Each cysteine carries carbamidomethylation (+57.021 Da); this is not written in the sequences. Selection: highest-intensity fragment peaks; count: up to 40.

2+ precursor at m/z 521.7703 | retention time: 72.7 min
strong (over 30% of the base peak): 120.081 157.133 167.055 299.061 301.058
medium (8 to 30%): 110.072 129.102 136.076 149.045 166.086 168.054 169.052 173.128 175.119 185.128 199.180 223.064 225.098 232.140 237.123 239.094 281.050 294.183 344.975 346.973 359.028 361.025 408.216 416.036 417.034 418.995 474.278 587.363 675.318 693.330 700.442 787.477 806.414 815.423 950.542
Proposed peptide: SHGGPVSALAF
How sure: 0.80
Not ruled out: something unlisted (0.20)
Peak identities: 120.081 is imm F, 693.330 is b_8, 166.086 is y_1, 237.123 is y_2, 675.318 is b_8-H2O, 806.414 is b_9, 225.098 is b_2, 110.072 is imm H

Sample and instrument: The biological source of the sample is Phaffia rhodozyma. The study asks how the E3 ubiquitin ligase PTR1 regulates carotenoid, sterol and lipid metabolism in the astaxanthin-producing yeast Xanthophyllomyces dendrorhous. Ubiquitinated peptides from wild-type strain CBS 6938 cells were compared with those from a PTR1-disrupted mutant. Sample details: strain: CBS 6938; genotype: wild type; material: cells; time: 12 h culture; extract: K-ε-GG ubiquitin remnant peptide enrichment. Proteins were proteolysed with trypsin. The instrument in this experiment was Q Exactive HF-X; ions were fragmented by HCD.